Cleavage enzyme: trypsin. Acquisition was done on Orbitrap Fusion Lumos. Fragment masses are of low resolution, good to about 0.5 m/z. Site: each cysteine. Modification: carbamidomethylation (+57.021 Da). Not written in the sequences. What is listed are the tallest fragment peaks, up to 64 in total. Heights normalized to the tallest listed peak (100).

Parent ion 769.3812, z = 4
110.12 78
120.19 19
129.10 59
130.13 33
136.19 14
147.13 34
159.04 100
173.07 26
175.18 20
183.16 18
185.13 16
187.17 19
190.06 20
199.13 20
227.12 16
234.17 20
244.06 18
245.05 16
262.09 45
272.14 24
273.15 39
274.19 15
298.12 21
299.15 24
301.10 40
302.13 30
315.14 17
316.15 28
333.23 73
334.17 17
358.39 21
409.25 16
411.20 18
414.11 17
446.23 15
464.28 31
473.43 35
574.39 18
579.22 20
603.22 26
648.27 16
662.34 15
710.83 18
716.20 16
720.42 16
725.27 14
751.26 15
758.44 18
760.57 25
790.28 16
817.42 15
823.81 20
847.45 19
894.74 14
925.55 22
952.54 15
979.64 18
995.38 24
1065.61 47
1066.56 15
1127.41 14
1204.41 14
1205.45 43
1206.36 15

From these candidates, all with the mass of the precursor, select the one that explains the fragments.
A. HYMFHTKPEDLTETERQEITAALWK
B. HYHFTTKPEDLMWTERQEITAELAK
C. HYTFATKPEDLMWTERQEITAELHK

A = HYMFHTKPEDLTETERQEITAALWK. Matching the b and y ions to the spectrum gives 20 for A, 7 for B and 11 for C.

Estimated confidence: 99%
Identified fragments: immonium H at 110.12 | immonium F at 120.19 | y1-H2O at 129.10 | immonium Y at 136.19 | y1 at 147.13 | immonium W at 159.04 | a2 at 273.15 | b2 at 301.10 | y2-H2O at 315.14 | y2-NH3 at 316.15 | y2 at 333.23 | b6(2+) at 409.25 | b3-H2O at 414.11 | y3 at 446.23 | b7(2+) at 473.43 | b4 at 579.22 | y18(3+) at 710.83 | b5 at 716.20 | b12(2+) at 751.26 | b6 at 817.42 | y16(2+) at 952.54 | y18(2+) at 1065.61